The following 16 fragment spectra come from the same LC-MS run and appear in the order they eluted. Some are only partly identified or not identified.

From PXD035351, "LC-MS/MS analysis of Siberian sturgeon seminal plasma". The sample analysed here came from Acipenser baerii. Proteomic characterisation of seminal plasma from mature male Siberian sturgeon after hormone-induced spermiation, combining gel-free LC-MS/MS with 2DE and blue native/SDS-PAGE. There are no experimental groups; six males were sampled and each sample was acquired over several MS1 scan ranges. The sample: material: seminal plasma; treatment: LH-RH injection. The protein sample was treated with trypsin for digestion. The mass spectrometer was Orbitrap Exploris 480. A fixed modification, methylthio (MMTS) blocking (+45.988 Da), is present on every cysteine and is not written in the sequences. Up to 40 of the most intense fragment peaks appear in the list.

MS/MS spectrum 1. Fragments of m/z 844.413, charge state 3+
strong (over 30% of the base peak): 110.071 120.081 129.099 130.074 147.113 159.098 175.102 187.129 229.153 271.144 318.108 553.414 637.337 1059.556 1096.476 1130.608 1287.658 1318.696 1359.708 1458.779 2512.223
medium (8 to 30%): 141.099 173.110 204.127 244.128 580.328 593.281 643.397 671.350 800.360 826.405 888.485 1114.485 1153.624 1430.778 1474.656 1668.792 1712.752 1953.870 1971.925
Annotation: H immonium (110.071) | y1 (147.113) | b2 (318.108) | b9-H2O (1096.476) | b9 (1114.485) | y12 (1130.608) | y14 (1318.696) | b17-H2O (1712.752)
First choice: W(+15.99)DTEDKVSHVSTGGGASLELLEGK 40%

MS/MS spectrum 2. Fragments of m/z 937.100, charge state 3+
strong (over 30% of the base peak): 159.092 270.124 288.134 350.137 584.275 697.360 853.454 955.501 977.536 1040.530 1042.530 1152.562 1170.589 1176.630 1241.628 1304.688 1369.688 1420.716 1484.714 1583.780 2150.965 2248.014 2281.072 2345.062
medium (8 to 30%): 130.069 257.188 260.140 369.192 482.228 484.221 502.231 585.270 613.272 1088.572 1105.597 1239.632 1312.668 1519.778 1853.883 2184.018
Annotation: b3 (350.137) | y17 (2150.965) | y18-CH4SO (2184.018) | y18 (2248.014) | y19-CH4SO (2281.072) | y19 (2345.062)
First choice: SFDIPPPPMDKEHPYYQNISM(+15.99)ER as its M+2 isotope 15%; or SFDIPPPPM(+15.99)DKEHPYYQNISMER as its M+2 isotope 10%
The peaks do not settle the modification site.

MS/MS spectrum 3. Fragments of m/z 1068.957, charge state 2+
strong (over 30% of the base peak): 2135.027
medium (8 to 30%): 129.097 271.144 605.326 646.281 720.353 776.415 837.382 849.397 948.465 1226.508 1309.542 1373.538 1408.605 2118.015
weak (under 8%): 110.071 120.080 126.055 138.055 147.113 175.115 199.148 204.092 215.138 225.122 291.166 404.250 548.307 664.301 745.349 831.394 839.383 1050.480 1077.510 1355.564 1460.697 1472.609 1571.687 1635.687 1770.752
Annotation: y1 (147.113) | a2 (215.138) | b2-H2O (225.122) | y3 (291.166) | y4 (404.250) | y6 (548.307) | y7 (605.326) | b6-H2O (646.281) | b6 (664.301) | y8 (720.353) | b7-H2O (745.349) | y9-H2O (831.394) | y9 (849.397) | y10 (948.465) | y11 (1077.510) | y12 (1226.508) | y13-CH4SO (1309.542) | y13 (1373.538) | y14-CH4SO (1408.605) | y14 (1472.609) | y15 (1635.687)
First choice: ELGSNYVM(+15.99)CEVEN(+0.98)GGSLGSK as its M+1 isotope 90%
PTMs: oxidation on M8 and deamidation on N13
Explained intensity: 47%
Backbone bonds with an ion: 13 of 19
Order taken from the database: E1-N5, G15-S16, G18-S19

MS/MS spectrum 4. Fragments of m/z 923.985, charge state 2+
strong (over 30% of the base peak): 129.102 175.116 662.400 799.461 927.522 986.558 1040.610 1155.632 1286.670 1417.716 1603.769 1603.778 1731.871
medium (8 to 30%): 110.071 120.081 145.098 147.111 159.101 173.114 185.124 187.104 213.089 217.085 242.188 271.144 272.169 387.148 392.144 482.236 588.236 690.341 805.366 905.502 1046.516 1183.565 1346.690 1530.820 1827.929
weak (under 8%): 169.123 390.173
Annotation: H immonium (110.071) | F immonium (120.081) | y1 (175.116) | b2 (242.188) | y6 (662.400) | b6 (690.341) | y7 (799.461) | b7 (805.366) | y8 (927.522) | y9 (1040.610) | b9 (1046.516) | y10 (1155.632) | b10 (1183.565) | y11 (1286.670) | y12 (1417.716) | y14 (1603.769) | y15 (1731.871)
First choice: LKGEMMDLQHGGLFLR as its M+2 isotope 99%
PTMs: none
Explained intensity: 53%
Backbone bonds with an ion: 10 of 15
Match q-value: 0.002
Order taken from the database: G3-E4, G11-L15

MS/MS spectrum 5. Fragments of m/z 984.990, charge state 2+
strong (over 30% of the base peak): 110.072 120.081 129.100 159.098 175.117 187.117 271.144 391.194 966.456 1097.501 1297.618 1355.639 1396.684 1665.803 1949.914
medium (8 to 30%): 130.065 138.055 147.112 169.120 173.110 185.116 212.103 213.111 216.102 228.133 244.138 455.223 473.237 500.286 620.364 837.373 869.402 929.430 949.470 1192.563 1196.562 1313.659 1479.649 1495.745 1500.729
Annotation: F immonium (120.081) | y1 (175.117) | b5-H2O (455.223) | b5 (473.237) | y7 (929.430) | y9 (1097.501) | y10 (1196.562) | y11 (1297.618) | y12 (1396.684) | y13 (1495.745) | b16 (1665.803)
First choice: SVTNAVVTVPAYFNDSQR as its M+1 isotope 90%
PTMs: none
Explained intensity: 36%
Backbone bonds with an ion: 8 of 17
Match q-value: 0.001
Order taken from the database: S1-A5, P10-A11, Y12-S16

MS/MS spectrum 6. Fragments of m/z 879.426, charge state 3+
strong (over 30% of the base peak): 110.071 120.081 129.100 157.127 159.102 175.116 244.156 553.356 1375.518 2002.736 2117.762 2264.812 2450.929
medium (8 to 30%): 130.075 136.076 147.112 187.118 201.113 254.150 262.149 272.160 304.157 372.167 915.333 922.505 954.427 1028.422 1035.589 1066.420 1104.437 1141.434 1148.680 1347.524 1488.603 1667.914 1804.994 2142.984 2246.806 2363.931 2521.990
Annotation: H immonium (110.071) | Y immonium (136.076) | y1 (147.112) | b3 (372.167) | y8 (922.505) | y9 (1035.589) | b9 (1066.420) | y10 (1148.680) | a12 (1347.524) | b12 (1375.518) | b13 (1488.603) | y15-H2O (1667.914) | b19 (2142.984)
First choice: AYHYDAETDN(+0.98)GHLLIAELDIHPK 85%
PTMs: deamidation on N10
Explained intensity: 33%
Backbone bonds with an ion: 8 of 22
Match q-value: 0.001
Order taken from the database: A1-H3, Y4-D9, N10-H12, A16-D19, I20-P22

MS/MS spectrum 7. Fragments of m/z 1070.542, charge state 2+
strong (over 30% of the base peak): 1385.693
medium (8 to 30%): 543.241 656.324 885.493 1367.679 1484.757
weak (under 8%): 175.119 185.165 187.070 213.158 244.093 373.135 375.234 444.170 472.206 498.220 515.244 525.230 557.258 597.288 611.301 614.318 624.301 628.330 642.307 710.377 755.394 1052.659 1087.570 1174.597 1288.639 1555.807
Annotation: y1 (175.119) | a2 (185.165) | internal-GE (187.070) | b2 (213.158) | internal-GGE (244.093) | internal-GGEE (373.135) | y3 (375.234) | a7 (628.330) | b7 (656.324) | b8 (755.394) | y7 (885.493) | y8 (1087.570) | y9 (1174.597) | y10 (1288.639) | y11-H2O (1367.679) | y11 (1385.693) | y12 (1484.757) | y13 (1555.807)
First choice: IVGGEEAVPNSW(+15.99)PWQVSLR 75%

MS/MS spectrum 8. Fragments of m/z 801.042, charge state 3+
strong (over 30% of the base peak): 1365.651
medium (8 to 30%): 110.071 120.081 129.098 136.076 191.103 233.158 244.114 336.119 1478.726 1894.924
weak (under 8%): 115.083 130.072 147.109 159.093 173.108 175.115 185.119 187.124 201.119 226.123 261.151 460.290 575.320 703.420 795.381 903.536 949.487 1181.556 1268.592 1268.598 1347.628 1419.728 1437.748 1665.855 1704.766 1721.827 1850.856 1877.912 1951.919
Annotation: Y immonium (136.076) | b3 (336.119) | y4 (460.290) | y5 (575.320) | y6 (703.420) | y14-NH3 2+ (795.381) | y8 (903.536) | y10 (1181.556) | y11 (1268.598) | y12-H2O (1347.628) | y12 (1365.651) | y13 (1478.726) | y15-NH3 (1704.766) | y15 (1721.827) | y16 (1850.856) | y17 (1951.919)
First choice: YGDLTEDQLPSCESLKDTIAR as its M+1 isotope 99%
PTMs: only the fixed ones
Explained intensity: 54%
Backbone bonds with an ion: 12 of 20
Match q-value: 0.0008
Order taken from the database: Y1-D3, D7-Q8, C12-E13, S14-L15, T18-R21

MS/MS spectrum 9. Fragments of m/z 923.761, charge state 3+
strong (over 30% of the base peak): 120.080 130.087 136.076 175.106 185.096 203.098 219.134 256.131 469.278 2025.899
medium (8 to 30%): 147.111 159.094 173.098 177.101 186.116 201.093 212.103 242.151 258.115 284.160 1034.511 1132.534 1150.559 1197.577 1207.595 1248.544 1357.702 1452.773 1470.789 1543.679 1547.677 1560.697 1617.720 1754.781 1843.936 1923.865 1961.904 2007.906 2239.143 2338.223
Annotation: F immonium (120.080) | y1-NH3 (130.087) | y1 (147.111) | internal-GPG (212.103) | internal-TGP (256.131) | b12-H2O (1132.534) | b12 (1150.559) | b13 (1207.595) | y11 (1248.544) | y14-NH3 (1543.679) | y14 (1560.697) | y15 (1617.720)
First choice: HTGPGILSMANAGPNTN(+0.98)GSQFFVCTAK as its M+2 isotope 30%

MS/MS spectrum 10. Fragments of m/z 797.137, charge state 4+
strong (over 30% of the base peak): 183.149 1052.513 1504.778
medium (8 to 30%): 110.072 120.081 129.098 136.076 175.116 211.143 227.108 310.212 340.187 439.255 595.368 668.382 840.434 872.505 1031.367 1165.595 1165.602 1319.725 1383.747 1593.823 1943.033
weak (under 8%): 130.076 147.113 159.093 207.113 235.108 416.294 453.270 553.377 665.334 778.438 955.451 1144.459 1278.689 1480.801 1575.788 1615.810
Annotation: H immonium (110.072) | Y immonium (136.076) | y1 (175.116) | internal-PI-CO (183.149) | a2 (207.113) | internal-PI (211.143) | b2 (235.108) | internal-IVP (310.212) | internal-PEI (340.187) | y3 (416.294) | internal-PIVE (439.255) | internal-PEIL (453.270) | y5 (668.382) | y7 (840.434) | y8 (955.451) | b9 (1031.367) | y9 (1052.513) | b10 (1144.459) | y10 (1165.595) | y11 (1278.689) | y13 (1504.778) | y14-H2O (1615.810) | y17 (1943.033)
First choice: YASICQM(+15.99)N(+0.98)GIVPIVEPEILPDGDHDLKR 80%; or YASICQ(+0.98)M(+15.99)NGIVPIVEPEILPDGDHDLKR 10%
The peaks do not settle the modification site.

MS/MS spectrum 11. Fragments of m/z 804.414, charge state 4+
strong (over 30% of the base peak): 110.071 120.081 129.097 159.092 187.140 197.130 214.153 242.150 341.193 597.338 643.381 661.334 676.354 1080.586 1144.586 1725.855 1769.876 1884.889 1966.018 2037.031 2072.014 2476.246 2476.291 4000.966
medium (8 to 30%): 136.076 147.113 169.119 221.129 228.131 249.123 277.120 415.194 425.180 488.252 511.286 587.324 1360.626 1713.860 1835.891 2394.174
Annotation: H immonium (110.071) | F immonium (120.081) | b2-H2O (197.130) | internal-FPDK (488.252) | internal-PDKVA (511.286) | y5-CH4SO (597.338) | y5 (661.334) | y10-CH4SO (1080.586) | y10 (1144.586) | y16-NH3 (1835.891) | y17 (1966.018) | y18 (2037.031) | y22 (2476.291)
First choice: ITFETFPDKVAIQLNDTHPAMAIPELM(+15.99)R 35%

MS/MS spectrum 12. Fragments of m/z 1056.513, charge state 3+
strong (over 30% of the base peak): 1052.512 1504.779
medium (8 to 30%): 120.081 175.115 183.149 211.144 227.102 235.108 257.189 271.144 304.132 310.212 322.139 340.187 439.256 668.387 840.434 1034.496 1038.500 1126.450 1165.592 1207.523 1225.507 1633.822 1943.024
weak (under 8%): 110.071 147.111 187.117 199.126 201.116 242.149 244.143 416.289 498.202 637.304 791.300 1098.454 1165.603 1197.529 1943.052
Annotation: H immonium (110.071) | internal-PI-CO (183.149) | internal-PI (211.144) | internal-EP (227.102) | b2 (235.108) | b3-H2O (304.132) | internal-IVP (310.212) | b3 (322.139) | internal-PEI (340.187) | internal-PIVE (439.256) | y5 (668.387) | y7 (840.434) | y9-H2O (1034.496) | y9 (1052.512) | a10 (1098.454) | b10 (1126.450) | y10 (1165.592) | b11-H2O (1207.523) | y13 (1504.779) | y14 (1633.822) | y17 (1943.024)
First choice: YASICQ(+0.98)QN(+0.98)GIVPIVEPEILPDGDHDLKR 45%; or YASICQQ(+0.98)N(+0.98)GIVPIVEPEILPDGDHDLKR 40%; or YASICQ(+0.98)Q(+0.98)NGIVPIVEPEILPDGDHDLKR 5%
The peaks do not settle the modification site.

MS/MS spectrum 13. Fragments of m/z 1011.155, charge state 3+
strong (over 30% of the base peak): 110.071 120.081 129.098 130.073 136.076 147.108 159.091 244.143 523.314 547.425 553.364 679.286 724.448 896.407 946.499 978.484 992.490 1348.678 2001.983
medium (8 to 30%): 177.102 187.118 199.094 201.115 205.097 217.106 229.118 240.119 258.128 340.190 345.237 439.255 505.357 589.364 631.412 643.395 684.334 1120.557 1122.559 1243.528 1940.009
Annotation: H immonium (110.071) | Y immonium (136.076) | internal-PEI (340.190) | internal-PIVE (439.255) | y6 (684.334) | y8 (896.407) | y10 (1122.559) | b11 (1243.528) | y12 (1348.678)
First choice: YASICQM(+15.99)N(+0.98)GIVPIVEPEILPDGDHDLK as its M+2 isotope 35%; or YASICQM(+15.99)NGIVPIVEPEILPDGDHDLK as its M+3 isotope 20%
Either deamidation, or the instrument picked a heavier isotope.

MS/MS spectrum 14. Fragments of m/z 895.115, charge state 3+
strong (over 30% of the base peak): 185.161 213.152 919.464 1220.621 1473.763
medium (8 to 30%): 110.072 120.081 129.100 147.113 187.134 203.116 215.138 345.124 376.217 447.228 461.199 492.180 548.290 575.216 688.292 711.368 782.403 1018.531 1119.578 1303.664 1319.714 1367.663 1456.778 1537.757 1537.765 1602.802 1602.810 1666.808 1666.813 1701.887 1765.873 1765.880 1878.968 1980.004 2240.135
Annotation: H immonium (110.072) | F immonium (120.081) | y1 (147.113) | internal-TI (215.138) | y3 (376.217) | y6 (711.368) | y7 (782.403) | y8 (919.464) | y9 (1018.531) | y10 (1119.578) | y11 (1220.621) | y12-CH4SO (1303.664) | y12 (1367.663) | y14-CH4SO (1473.763) | y14 (1537.765) | y15-CH4SO (1602.810) | y15 (1666.808) | y16-CH4SO (1701.887) | y16 (1765.880) | y17 (1878.968) | y18 (1980.004)
First choice: VIN(+0.98)DNFTIVEGLM(+15.99)TTVHAYTATQK 40%; or VINDN(+0.98)FTIVEGLM(+15.99)TTVHAYTATQK 30%; or VINDNFTIVEGLM(+15.99)TTVHAYTATQK as its M+1 isotope 25%

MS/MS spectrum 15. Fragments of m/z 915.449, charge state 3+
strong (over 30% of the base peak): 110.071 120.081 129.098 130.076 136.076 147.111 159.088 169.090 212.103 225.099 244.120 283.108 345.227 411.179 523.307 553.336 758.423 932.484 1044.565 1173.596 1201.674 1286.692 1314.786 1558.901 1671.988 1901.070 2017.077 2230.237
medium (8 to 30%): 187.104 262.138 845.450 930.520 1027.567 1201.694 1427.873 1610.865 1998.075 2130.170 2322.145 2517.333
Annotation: F immonium (120.081) | y1 (147.111) | y8 (930.520) | y9 (1044.565) | y10 (1173.596) | y11 (1286.692) | y14 (1610.865)
First choice: DATNVGDEGGFAPNILENN(+0.98)EALELLK 50%

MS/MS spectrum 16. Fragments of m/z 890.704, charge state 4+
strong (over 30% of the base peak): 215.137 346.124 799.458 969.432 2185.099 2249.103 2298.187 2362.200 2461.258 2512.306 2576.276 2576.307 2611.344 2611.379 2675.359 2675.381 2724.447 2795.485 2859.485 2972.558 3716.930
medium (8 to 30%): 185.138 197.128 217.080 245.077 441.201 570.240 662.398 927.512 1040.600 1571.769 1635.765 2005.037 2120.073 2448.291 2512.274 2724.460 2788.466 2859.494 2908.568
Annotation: a2 (215.137) | internal-TD (217.080) | internal-DE (245.077) | internal-TDE (346.124) | b4-H2O (441.201) | b5-H2O (570.240) | y6 (662.398) | y7 (799.458) | y8 (927.512) | y9 (1040.600) | y14 (1635.765) | y17 (2005.037) | y18 (2120.073) | y19 (2249.103) | y20 (2362.200) | y21 (2461.258) | y22 (2576.276) | y23 (2675.359) | y24 (2788.466) | y25 (2859.485) | y26 (2972.558)
First choice: ELTDELALVDVIEDKLKGEMM(+31.99)DLQHGGLFLR 45%; or ELTDELALVDVIEDKLKGEM(+31.99)MDLQHGGLFLR 40%
The peaks do not settle the modification site.